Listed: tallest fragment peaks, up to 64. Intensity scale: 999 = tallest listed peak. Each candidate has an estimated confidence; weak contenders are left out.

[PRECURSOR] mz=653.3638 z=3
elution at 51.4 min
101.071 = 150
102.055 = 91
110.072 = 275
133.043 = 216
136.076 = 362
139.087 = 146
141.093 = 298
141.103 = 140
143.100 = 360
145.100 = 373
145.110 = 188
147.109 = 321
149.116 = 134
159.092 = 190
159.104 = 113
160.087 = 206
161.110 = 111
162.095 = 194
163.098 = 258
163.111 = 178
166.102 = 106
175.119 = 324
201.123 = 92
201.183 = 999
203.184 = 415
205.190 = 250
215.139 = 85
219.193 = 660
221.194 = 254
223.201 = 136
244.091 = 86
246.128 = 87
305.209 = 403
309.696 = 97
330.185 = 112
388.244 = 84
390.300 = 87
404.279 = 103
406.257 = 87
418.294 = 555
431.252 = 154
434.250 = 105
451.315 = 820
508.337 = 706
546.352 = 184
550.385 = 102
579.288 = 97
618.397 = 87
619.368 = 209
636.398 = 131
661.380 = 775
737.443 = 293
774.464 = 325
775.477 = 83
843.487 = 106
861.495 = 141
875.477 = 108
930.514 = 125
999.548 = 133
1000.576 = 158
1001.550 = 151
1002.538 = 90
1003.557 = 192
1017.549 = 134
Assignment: [+304.2054]-LQDLSSC[+57.0215]ITQGK[+304.2054] (99%)
Theoretical neutral mass: 1957.0764 Da
Precursor error: -3.5 ppm
Share of listed intensity explained: 35%
Bonds covered: 9 of 11
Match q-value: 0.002
Organism: Homo sapiens
Precursor neutral mass: 1957.070 Da
Residues the ladder does not order: S6-I8
Ion assignments: y1 451.315; b3 661.380; y2 508.337; b1 418.294; cleaved tag 305.209; b4 774.464; y4 737.443; Imm-C(cam) 133.043; y3-NH3 619.368; b2 546.352; Imm-Q 101.071; b5 861.495; y3 636.398; b6-H2O 930.514; b5-H2O 843.487; a1 390.300

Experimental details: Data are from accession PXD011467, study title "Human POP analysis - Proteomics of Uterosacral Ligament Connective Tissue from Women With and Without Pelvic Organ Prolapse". The sample was obtained from Homo sapiens. Conditions of this sample: material: uterosacral ligament connective tissue. The peptides come from proteins digested with trypsin. These spectra were measured on Q Exactive.